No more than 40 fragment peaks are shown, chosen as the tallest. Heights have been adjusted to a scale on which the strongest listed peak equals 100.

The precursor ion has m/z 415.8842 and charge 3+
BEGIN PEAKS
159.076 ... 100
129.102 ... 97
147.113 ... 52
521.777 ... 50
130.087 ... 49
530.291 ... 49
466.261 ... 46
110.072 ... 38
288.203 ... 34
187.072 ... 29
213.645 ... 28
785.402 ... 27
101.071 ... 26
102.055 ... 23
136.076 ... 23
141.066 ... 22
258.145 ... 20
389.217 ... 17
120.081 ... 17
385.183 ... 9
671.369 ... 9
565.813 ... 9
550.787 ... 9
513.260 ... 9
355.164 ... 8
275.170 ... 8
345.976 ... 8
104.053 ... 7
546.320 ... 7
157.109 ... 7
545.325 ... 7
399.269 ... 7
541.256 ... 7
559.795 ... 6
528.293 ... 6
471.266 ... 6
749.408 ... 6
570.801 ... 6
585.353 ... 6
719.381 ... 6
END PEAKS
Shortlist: {"DAQMRAAINQK": "99%"}
PTMs: none; Intensity explained: 62%; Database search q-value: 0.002; Precursor neutral mass: 1244.631 Da; Order not shown by the fragments: M4-I8
Peak assignments: 159.076 -> a2; 129.102 -> y1-H2O; 147.113 -> y1; 521.777 -> y9-NH3²⁺; 130.087 -> y1-NH3; 530.291 -> y9²⁺; 466.261 -> y8²⁺; 187.072 -> b2; 101.071 -> immonium Q; 258.145 -> y2-NH3; 389.217 -> y3; 565.813 -> y10²⁺; 275.170 -> y2; 104.053 -> immonium M

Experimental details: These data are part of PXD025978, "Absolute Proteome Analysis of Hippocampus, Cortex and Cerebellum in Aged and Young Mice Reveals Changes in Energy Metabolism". This one is from Mus musculus. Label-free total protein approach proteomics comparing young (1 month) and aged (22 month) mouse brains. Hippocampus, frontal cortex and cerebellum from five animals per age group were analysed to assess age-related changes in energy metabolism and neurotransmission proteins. Cleaved with trypsin. For these measurements the instrument was Q Exactive HF and fragmentation was done by HCD.